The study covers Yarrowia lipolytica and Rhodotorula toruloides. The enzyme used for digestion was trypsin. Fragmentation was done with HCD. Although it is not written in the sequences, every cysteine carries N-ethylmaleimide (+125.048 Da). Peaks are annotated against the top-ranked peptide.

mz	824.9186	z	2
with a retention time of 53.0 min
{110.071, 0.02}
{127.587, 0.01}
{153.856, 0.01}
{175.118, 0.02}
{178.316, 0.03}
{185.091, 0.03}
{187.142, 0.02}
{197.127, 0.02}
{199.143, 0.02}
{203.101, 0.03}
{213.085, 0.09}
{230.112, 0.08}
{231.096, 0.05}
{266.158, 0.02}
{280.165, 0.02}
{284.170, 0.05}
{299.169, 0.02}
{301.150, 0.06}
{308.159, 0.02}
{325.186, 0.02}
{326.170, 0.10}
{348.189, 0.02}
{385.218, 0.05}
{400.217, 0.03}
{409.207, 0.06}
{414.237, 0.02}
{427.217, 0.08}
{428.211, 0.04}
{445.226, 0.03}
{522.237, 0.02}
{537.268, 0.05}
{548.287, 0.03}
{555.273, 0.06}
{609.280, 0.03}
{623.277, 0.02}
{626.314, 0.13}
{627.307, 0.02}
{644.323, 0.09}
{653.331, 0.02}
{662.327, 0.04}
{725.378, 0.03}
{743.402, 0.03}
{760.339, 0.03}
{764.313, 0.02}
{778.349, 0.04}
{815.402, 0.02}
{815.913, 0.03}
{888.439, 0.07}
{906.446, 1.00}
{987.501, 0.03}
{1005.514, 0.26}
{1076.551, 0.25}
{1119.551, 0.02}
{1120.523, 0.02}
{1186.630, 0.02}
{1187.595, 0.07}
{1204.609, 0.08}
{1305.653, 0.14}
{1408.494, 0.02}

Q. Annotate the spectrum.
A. y(2) 284.170, y(3) 385.218, y(4) 548.287, y(5) 662.327, y(7) 906.446, y(8) 1005.514, y(9) 1076.551, y(10) 1204.609, y(11) 1305.653, y(11)²⁺ 653.331, b(2) 231.096, b(4) 445.226, b(6) 644.323, b(9) 987.501, y(7)-H2O 888.439, y(10)-NH3 1187.595, b(2)-H2O 213.085, b(3)-H2O 326.170, b(4)-H2O 427.217, b(5)-H2O 555.273, b(6)-H2O 626.314, b(7)-H2O 725.378, a(2) 203.101, prec-H2O²⁺ 815.913, int. VP 197.127, int. TQ 230.112, int. QAV 299.169, int. TQA 301.150, int. TQAV 400.217, int. PFNY 522.237, int. PFNYT 623.277, int. PFNYTH 760.339, imm(H) 110.071

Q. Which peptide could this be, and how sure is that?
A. ETITQAVPFNYTHK
Confidence in the match: 99%